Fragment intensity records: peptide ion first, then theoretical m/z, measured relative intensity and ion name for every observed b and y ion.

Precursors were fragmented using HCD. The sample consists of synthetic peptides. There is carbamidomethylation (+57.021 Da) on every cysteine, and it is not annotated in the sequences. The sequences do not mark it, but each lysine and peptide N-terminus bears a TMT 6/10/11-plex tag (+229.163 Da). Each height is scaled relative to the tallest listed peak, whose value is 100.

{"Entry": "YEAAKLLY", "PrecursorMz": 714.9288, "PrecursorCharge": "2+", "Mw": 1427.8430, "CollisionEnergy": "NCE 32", "peakList": [[182.081, 2, "y1"], [393.234, 18, "b1"], [511.308, 36, "b5^2"], [518.816, 2, "y7^2"], [522.276, 25, "b2"], [567.850, 70, "b6^2"], [593.313, 15, "b3"], [624.392, 100, "b7^2"], [664.350, 12, "b4"], [765.507, 10, "y4"], [836.544, 13, "y5"], [907.581, 22, "y6"], [1036.624, 23, "y7"]]}

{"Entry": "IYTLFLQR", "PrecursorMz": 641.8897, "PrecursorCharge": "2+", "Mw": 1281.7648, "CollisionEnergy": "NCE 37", "peakList": [[175.119, 100, "y1"], [303.178, 11, "y2"], [343.254, 62, "b1"], [416.262, 9, "y3"], [506.318, 28, "b2"], [563.330, 17, "y4"], [607.365, 54, "b3"], [676.414, 18, "y5"], [720.449, 86, "b4"], [777.462, 21, "y6"], [867.518, 76, "b5"], [940.525, 64, "y7"], [980.602, 21, "b6"], [1108.660, 11, "b7"]]}

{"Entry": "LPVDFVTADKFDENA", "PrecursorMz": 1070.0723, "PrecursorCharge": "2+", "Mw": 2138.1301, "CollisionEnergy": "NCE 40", "peakList": [[343.254, 100, "b1"], [440.307, 11, "b2"], [539.375, 8, "b3"], [654.402, 42, "b4"], [801.471, 12, "b5"], [900.539, 5, "b6"], [904.006, 3, "b12^2"], [952.494, 18, "y6"], [1001.587, 2, "b7"], [1067.521, 5, "y7"], [1138.558, 6, "y8"], [1187.651, 5, "b9"], [1239.605, 7, "y9"], [1338.674, 2, "y10"], [1485.742, 2, "y11"], [1600.769, 1, "y12"]]}

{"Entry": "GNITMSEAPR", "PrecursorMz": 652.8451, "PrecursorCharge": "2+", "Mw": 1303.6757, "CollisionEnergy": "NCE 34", "peakList": [[175.119, 47, "y1"], [272.172, 34, "y2"], [287.192, 20, "b1"], [343.209, 100, "y3"], [401.235, 27, "b2"], [472.251, 4, "y4"], [514.319, 33, "b3"], [559.283, 9, "y5"], [615.366, 36, "b4"], [690.324, 13, "y6"], [746.407, 26, "b5"], [791.372, 28, "y7"], [833.439, 25, "b6"], [904.456, 12, "y8"], [962.481, 89, "b7"], [1018.499, 10, "y9"], [1033.519, 61, "b8"]]}

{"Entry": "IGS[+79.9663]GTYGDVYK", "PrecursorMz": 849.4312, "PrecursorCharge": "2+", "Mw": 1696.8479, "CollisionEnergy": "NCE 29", "peakList": [[343.254, 58, "b1"], [376.276, 71, "y1"], [400.276, 26, "b2"], [539.339, 40, "y2"], [567.274, 5, "b3"], [638.407, 100, "y3"], [725.343, 8, "b5"], [753.434, 11, "y4"], [810.456, 42, "y5"], [973.519, 22, "y6"], [1060.455, 21, "b8"], [1074.567, 7, "y7"], [1131.588, 51, "y8"], [1159.523, 5, "b9"], [1322.587, 7, "b10"]]}

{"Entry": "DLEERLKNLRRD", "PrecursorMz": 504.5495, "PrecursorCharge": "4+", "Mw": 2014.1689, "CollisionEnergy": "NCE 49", "peakList": [[134.045, 1, "y1"], [280.169, 1, "y4^2"], [290.146, 10, "y2"], [345.197, 100, "b1"], [436.737, 4, "b5^2"], [458.281, 31, "b2"], [476.958, 2, "y9^3"], [486.289, 3, "b8^3"], [559.331, 12, "y4"], [572.362, 1, "y7^2"], [576.017, 2, "b10^3"], [587.324, 23, "b3"], [671.908, 1, "b7^2"], [716.366, 6, "b4"], [985.552, 1, "b6"]]}

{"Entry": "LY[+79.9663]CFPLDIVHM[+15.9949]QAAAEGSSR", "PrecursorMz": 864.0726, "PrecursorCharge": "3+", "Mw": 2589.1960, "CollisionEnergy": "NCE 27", "peakList": [[175.119, 13, "y1"], [406.204, 24, "y4"], [535.247, 9, "y5"], [580.759, 100, "y11^2"], [606.284, 19, "y6"], [630.294, 35, "y12^2"], [677.321, 16, "y7"], [686.836, 51, "y13^2"], [748.358, 20, "y8"], [784.383, 55, "b10^2"], [849.417, 25, "y16^2"], [857.900, 30, "b11^2"], [876.417, 37, "y9"], [893.383, 41, "b4"], [921.930, 19, "b12^2"], [922.952, 8, "y17^2"], [957.448, 27, "b13^2"], [992.967, 12, "b14^2"], [1023.452, 34, "y10"], [1093.007, 19, "b16^2"], [1160.511, 31, "y11"], [1218.547, 49, "b7"], [1331.631, 17, "b8"], [1430.699, 32, "b9"]]}

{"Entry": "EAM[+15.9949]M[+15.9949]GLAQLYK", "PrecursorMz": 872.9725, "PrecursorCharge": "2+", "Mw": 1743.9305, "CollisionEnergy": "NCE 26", "peakList": [[359.213, 62, "b1"], [376.276, 100, "y1"], [430.250, 38, "b2"], [539.339, 77, "y2"], [577.285, 23, "b3"], [652.423, 38, "y3"], [724.321, 8, "b4"], [780.482, 46, "y4"], [851.519, 54, "y5"], [894.426, 23, "b6"], [964.603, 8, "y6"], [965.463, 15, "b7"], [1021.624, 38, "y7"], [1093.522, 15, "b8"], [1168.660, 8, "y8"], [1206.606, 23, "b9"], [1369.669, 15, "b10"], [1386.732, 8, "y10"]]}

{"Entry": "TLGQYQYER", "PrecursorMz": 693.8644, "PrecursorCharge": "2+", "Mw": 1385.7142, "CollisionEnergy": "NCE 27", "peakList": [[175.119, 100, "y1"], [304.162, 5, "y2"], [331.218, 51, "b1"], [444.302, 31, "b2"], [467.225, 7, "y3"], [501.323, 11, "b3"], [595.283, 6, "y4"], [629.382, 36, "b4"], [758.347, 6, "y5"], [792.445, 18, "b5"], [886.405, 3, "y6"], [920.504, 26, "b6"], [943.427, 22, "y7"], [1056.511, 22, "y8"], [1083.567, 9, "b7"], [1212.610, 24, "b8"]]}

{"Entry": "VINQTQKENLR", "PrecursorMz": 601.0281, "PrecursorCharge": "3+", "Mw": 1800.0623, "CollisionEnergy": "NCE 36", "peakList": [[175.119, 100, "y1"], [288.203, 17, "y2"], [329.239, 93, "b1"], [402.246, 39, "y3"], [442.323, 43, "b2"], [444.777, 6, "y5^2"], [508.806, 8, "y6^2"], [531.289, 10, "y4"], [556.366, 33, "b3"], [559.330, 8, "y7^2"], [623.359, 10, "y8^2"], [635.898, 18, "b7^2"], [680.381, 24, "y9^2"], [684.424, 16, "b4"], [700.419, 25, "b8^2"], [736.923, 43, "y10^2"], [757.441, 29, "b9^2"], [785.472, 6, "b5"], [813.983, 30, "b10^2"], [888.546, 5, "y5"], [913.530, 2, "b6"], [1016.605, 2, "y6"], [1117.653, 4, "y7"]]}

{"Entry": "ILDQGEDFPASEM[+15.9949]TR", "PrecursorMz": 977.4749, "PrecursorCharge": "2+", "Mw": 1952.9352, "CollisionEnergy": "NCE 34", "peakList": [[175.119, 16, "y1"], [276.167, 8, "y2"], [343.254, 59, "b1"], [423.202, 5, "y3"], [456.338, 30, "b2"], [552.245, 2, "y4"], [571.365, 100, "b3"], [639.277, 3, "y5"], [699.424, 15, "b4"], [756.445, 6, "b5"], [807.367, 8, "y7"], [885.488, 11, "b6"], [954.435, 18, "y8"], [1000.515, 56, "b7"], [1069.462, 2, "y9"], [1147.583, 16, "b8"], [1255.526, 2, "y11"], [1315.673, 2, "b10"], [1383.584, 3, "y12"], [1402.705, 2, "b11"], [1498.611, 1, "y13"]]}

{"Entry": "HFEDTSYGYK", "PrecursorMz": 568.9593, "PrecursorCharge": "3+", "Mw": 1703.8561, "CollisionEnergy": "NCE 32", "peakList": [[257.652, 2, "b2^2"], [270.173, 3, "y2^2"], [322.174, 13, "b3^2"], [367.229, 16, "b1"], [376.276, 54, "y1"], [379.687, 31, "b4^2"], [430.211, 11, "b5^2"], [473.727, 6, "b6^2"], [514.298, 11, "b2"], [539.339, 35, "y2"], [596.361, 100, "y3"], [643.340, 13, "b3"], [758.367, 21, "b4"], [759.424, 28, "y4"], [846.456, 11, "y5"], [859.415, 8, "b5"], [946.447, 19, "b6"], [1166.532, 3, "b8"]]}

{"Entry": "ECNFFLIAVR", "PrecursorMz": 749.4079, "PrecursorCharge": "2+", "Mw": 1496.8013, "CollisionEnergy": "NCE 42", "peakList": [[175.119, 100, "y1"], [274.187, 10, "y2"], [345.224, 17, "y3"], [359.213, 35, "b1"], [458.309, 10, "y4"], [519.243, 13, "b2"], [571.393, 10, "y5"], [633.286, 49, "b3"], [718.461, 8, "y6"], [780.355, 61, "b4"], [865.529, 7, "y7"], [927.423, 62, "b5"], [979.572, 6, "y8"], [1040.507, 33, "b6"], [1139.603, 16, "y9"], [1153.591, 7, "b7"], [1224.628, 3, "b8"]]}